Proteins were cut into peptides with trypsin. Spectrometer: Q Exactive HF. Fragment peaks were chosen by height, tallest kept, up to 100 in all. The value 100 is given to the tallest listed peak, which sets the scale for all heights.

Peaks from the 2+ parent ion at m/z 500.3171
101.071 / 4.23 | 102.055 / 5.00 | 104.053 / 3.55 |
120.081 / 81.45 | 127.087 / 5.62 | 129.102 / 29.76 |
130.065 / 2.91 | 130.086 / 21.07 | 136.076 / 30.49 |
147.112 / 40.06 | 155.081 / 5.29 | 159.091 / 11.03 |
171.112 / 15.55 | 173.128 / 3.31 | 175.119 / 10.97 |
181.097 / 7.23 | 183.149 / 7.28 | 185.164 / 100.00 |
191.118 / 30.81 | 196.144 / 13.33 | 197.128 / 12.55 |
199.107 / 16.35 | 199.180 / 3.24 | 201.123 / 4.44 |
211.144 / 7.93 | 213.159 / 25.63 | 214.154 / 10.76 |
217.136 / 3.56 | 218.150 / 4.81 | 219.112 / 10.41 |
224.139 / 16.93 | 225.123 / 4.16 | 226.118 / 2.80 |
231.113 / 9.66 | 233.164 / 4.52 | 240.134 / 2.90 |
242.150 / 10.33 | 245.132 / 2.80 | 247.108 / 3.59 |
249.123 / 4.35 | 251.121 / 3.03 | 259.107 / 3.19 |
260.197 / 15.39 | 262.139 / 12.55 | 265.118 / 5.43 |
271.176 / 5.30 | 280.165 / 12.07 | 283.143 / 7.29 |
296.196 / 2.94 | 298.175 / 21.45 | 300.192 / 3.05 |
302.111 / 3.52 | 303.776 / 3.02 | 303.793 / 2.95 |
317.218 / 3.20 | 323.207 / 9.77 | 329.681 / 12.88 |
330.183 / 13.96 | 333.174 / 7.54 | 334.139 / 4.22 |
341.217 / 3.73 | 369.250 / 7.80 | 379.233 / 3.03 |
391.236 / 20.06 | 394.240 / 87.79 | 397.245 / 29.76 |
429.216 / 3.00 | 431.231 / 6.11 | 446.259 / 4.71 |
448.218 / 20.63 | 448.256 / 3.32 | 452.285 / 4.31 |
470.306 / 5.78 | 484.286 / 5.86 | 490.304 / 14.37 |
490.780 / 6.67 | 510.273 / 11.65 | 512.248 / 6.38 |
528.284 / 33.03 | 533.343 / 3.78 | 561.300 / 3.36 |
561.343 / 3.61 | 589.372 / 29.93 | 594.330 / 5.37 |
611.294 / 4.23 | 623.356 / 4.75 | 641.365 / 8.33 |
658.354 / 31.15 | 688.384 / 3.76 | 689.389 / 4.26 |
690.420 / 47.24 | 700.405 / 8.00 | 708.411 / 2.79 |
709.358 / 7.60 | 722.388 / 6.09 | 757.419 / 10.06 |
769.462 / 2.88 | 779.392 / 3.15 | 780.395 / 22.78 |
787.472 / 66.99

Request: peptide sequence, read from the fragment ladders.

The uncharged mass of the precursor at m/z 500.3171 (2+) is 998.620 Da.

Series: y; read from: C-terminus; start: water plus a proton (19.018):
y1 147.112: +128.094 = K
y2 260.197: +113.085 = L/I
y3 391.236: +131.039 = M
y4 490.304: +99.068 = V
y5 589.372: +99.068 = V
y6 690.420: +101.048 = T
y7 787.472: +97.052 = P
Taking the last y ion from MH+ leaves 212.15 = possibly L/I + V (order not shown)

Putting the steps together: [212.15]PTVVMLK. This is not a full sequence. Any L could be I.

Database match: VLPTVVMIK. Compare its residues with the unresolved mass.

- VL: calculated 212.152, observed 212.15
Peptide mass: 998.620 Da (calculated).

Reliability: very strong, 99%
Fragment annotation: 147.112: y1; 260.197: y2; 391.236: y3; 490.304: y4; 589.372: y5; 690.420: y6; 787.472: y7; 394.240: y7(2+); 213.159: b2; 129.102: y1-18; 130.086: y1-17; 769.462: y7-18; 185.164: a2; 280.165: internal-PTV-18; 298.175: internal-PTV; 300.192: internal-TVV; 330.183: internal-VVM; 397.245: internal-PTVV; 431.231: internal-TVVM; 528.284: internal-PTVVM; 641.365: internal-PTVVMI; 104.053: M immonium